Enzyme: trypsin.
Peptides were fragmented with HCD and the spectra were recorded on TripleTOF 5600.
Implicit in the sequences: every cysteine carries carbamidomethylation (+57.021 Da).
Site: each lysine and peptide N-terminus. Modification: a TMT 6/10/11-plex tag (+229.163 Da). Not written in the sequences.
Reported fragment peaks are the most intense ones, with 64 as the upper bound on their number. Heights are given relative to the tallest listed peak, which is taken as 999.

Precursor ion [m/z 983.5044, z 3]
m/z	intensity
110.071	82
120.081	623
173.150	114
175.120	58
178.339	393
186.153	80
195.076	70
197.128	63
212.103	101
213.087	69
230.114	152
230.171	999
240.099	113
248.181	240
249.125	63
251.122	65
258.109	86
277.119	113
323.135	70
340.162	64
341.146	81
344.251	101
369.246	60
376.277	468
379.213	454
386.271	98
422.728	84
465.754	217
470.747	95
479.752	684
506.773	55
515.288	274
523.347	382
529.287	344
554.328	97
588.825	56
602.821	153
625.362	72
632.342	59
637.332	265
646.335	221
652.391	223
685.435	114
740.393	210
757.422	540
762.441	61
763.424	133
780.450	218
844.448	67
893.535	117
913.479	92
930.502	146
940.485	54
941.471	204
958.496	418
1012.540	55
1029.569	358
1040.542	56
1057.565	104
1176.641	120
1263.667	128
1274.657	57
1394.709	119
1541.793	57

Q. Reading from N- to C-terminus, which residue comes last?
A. K, lysine.

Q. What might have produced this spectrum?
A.
  RAGGAN[Deamidated]SNVFSMFEQTQIQEFK, 0.98

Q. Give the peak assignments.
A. [(376.277, "y1"), (523.347, "y2"), (652.391, "y3"), (780.450, "y4"), (893.535, "y5"), (386.271, "b1"), (757.422, "b6"), (379.213, "b6(2+)"), (844.448, "b7"), (422.728, "b7(2+)"), (958.496, "b8"), (479.752, "b8(2+)"), (1057.565, "b9"), (529.287, "b9(2+)"), (602.821, "b10(2+)"), (646.335, "b11(2+)"), (762.441, "y4-H2O"), (763.424, "y4-NH3"), (554.328, "b4-NH3"), (625.362, "b5-NH3"), (740.393, "b6-NH3"), (940.485, "b8-H2O"), (941.471, "b8-NH3"), (470.747, "b8-H2O(2+)"), (1040.542, "b9-NH3"), (637.332, "b11-H2O(2+)"), (930.502, "a8"), (1029.569, "a9"), (212.103, "QT-H2O internal"), (230.114, "QT internal"), (240.099, "EQ-H2O internal"), (249.125, "FE-CO internal"), (258.109, "EQ internal"), (277.119, "FE internal"), (120.081, "F immonium"), (230.171, "intact tag")]